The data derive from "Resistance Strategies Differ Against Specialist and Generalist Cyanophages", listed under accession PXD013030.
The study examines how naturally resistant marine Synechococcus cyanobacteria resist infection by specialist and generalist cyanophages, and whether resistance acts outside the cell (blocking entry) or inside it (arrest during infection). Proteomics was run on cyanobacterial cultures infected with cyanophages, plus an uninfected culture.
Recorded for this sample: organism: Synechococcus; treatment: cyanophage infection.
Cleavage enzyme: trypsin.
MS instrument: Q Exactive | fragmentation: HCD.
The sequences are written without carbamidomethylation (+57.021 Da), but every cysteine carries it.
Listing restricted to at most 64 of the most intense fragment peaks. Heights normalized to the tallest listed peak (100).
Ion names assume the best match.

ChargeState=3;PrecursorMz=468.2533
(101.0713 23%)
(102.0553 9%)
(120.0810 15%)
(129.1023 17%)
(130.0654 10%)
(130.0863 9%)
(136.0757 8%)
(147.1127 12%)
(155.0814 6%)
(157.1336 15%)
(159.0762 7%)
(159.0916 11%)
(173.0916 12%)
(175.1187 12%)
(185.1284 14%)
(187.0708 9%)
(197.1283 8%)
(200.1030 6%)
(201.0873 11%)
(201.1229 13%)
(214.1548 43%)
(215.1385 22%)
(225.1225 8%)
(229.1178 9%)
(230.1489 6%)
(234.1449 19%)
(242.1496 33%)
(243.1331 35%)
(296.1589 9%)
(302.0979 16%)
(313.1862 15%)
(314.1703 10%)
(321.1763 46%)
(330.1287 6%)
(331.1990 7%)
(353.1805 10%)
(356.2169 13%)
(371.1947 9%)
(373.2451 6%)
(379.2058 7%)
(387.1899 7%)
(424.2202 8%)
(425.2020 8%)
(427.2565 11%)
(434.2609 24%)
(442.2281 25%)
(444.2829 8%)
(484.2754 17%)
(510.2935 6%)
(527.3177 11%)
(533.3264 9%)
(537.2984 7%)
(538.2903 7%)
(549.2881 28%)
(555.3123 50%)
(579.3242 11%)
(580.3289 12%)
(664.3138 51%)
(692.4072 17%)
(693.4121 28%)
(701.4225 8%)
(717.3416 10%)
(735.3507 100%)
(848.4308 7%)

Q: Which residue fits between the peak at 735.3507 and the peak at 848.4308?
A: gap=113.0801; residue=leucine or isoleucine (L/I); residue mass=113.0841

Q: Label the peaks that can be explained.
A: y7 = 735.3507, y6 = 664.3138, b5 = 555.3123, internal-IQ-CO = 214.1548, b2 = 243.1331, internal-IQ = 242.1496, y5 = 549.2881, internal-EIQA = 442.2281, y4 = 434.2609, imm(Q) = 101.0713, a2 = 215.1385, y2 = 234.1449, b4 = 484.2754, y1-H2O = 129.1023, internal-ADD = 302.0979, internal-IQA = 313.1862, internal-AL-CO = 157.1336, internal-AL = 185.1284, internal-VT = 201.1229, b3 = 356.2169, y1 = 147.1127, y3-H2O++ = 159.0916, a5 = 527.3177, internal-EIQ-H2O = 353.1805, y7-H2O = 717.3416, y1-NH3 = 130.0863, internal-EIQ = 371.1947, internal-AD = 187.0708, imm(E) = 102.0553, b2-H2O = 225.1225, b5-H2O = 537.2984, internal-AD-CO = 159.0762, y8 = 848.4308, b5-NH3 = 538.2903, internal-QA = 200.1030, internal-DDV = 330.1287

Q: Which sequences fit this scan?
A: LEIQALADDVTSK (confidence 0.99)

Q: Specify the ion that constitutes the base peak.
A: Ion: y7. m/z: 735.3507. Corresponds to the last 7 residues (ADDVTSK), charge 1+.

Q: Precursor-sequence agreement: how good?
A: Error in ppm: +2.1 (calculated m/z 468.2523).

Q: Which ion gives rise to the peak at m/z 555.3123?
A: m/z 555.3123 represents b5, namely the first 5 residues (LEIQA), charge 1+.